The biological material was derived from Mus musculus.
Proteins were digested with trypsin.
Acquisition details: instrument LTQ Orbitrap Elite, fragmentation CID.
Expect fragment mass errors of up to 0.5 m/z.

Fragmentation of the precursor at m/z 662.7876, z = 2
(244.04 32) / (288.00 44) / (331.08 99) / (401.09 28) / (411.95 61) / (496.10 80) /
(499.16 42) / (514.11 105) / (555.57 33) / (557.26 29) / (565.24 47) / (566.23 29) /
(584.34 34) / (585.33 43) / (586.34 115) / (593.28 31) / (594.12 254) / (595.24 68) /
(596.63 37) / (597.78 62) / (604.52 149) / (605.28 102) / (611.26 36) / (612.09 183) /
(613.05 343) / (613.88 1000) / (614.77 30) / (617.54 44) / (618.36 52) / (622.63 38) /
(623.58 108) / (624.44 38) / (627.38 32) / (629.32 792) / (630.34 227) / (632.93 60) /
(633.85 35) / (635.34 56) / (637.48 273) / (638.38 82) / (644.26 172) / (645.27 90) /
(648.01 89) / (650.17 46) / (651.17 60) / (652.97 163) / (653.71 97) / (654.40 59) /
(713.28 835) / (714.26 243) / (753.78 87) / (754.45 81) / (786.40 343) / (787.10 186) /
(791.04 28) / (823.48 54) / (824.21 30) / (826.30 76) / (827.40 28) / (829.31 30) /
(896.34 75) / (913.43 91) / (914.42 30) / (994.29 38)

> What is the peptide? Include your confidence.
S(+79.97)DESLPDGLSPK (secure)

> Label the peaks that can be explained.
y2: 244.04
y3: 331.08
b4-H3PO4: 401.09
b3: 411.95
b4: 499.16
b5-H3PO4: 514.11
b5-H2O: 594.12
b5-H2O M+1: 595.24
b6-H3PO4: 611.26
b5: 612.09
prec-H3PO4++: 613.88
prec-H2O++: 653.71
y7: 713.28
y7 M+1: 714.26
b7: 824.21
y8: 826.30
y8 M+1: 827.40
y9: 913.43
y9 M+1: 914.42
b9: 994.29